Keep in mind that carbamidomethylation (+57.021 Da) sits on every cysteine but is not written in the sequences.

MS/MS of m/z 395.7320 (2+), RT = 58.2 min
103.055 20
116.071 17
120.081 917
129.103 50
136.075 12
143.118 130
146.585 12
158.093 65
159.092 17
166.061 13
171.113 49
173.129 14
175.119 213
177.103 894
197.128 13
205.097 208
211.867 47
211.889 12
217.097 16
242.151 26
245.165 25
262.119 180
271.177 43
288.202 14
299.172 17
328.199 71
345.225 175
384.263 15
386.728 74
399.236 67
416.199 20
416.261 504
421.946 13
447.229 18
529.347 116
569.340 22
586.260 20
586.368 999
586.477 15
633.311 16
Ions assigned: y6 = 586.368, imm(F) = 120.081, a2 = 177.103, y4 = 416.261, y1 = 175.119, b2 = 205.097, b3 = 262.119, y3 = 345.225, int. GL-CO = 143.118, y5 = 529.347, precursor-H2O++ = 386.728, y3-NH3 = 328.199, y4-NH3 = 399.236, y1-NH3 = 158.093, int. GL = 171.113, y2-NH3 = 271.177, int. GLA = 242.151, y6-NH3 = 569.340, int. GLAG = 299.172, y2 = 288.202
Likeliest peptide: GFGLAGLR
Match confidence: 99%
Not ruled out: nothing close
PTMs: none
Molecular formula: C36H59N11O9
Precursor error: -0.3 ppm
Matched intensity: 93%
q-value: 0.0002
Protein: Pyridoxal phosphate-dependent transferase (CD630_25020, Q182I8)
Protein positions: 226-233

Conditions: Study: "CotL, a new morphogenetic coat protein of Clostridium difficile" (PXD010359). Origin (species): Clostridioides difficile 630. Sample conditions: strain: 630; material: spores; extract: total spore proteins, urea 8 M. The enzyme used for digestion was trypsin. Mass spectrometer: Q Exactive HF. Fragmentation method: HCD.